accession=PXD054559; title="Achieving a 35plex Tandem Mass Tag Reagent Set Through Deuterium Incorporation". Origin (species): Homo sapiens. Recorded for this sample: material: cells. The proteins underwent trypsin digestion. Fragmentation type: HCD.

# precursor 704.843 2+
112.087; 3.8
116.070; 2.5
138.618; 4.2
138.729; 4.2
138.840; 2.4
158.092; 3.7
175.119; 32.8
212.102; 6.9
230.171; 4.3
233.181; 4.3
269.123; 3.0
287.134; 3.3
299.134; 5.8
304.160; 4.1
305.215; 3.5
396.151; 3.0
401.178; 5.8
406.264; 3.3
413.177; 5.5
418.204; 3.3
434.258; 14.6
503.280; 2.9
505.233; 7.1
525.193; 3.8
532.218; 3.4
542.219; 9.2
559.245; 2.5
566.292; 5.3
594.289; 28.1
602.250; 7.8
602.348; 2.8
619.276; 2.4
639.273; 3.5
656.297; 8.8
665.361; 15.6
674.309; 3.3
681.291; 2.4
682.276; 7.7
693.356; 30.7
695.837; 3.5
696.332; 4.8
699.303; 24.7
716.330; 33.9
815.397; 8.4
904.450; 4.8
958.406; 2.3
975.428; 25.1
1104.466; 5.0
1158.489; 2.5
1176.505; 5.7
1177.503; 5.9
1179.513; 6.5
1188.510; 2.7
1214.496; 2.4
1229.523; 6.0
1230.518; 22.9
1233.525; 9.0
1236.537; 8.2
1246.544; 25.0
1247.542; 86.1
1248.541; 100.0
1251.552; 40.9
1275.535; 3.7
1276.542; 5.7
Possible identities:
- [TMTpro]-EC[Carbamidomethyl]VPNSNER - 0.99
Calculated monoisotopic mass: 1407.6737 Da | Bond coverage: 8 of 8 | Source protein: Serotransferrin (TF, Q29443) | Residues: 531-539 | Precursor neutral mass: 1407.671 Da
Ions assigned: 175.119 y1 +R; 304.160 y2 +E; 418.204 y3 +N; 505.233 y4 +S; 619.276 y5 +N; 716.330 y6 +P; 815.397 y7 +V; 975.428 y8 +C[Carbamidomethyl]; 434.258 b1 +[TMTpro]-E; 594.289 b2 +C[Carbamidomethyl]; 693.356 b3 +V; 904.450 b5 +PN; 158.092 y1-NH3; 287.134 y2-NH3; 401.178 y3-NH3; 602.250 y5-NH3; 699.303 y6-NH3; 958.406 y8-NH3; 406.264 a1; 566.292 a2; 665.361 a3; 695.837 precursor-H2O 2+; 696.332 precursor-NH3 2+; 299.134 int(PNS); 413.177 int(PNSN); 542.219 int(PNSNE); 112.087 immonium R-NH3; 305.215 tag ion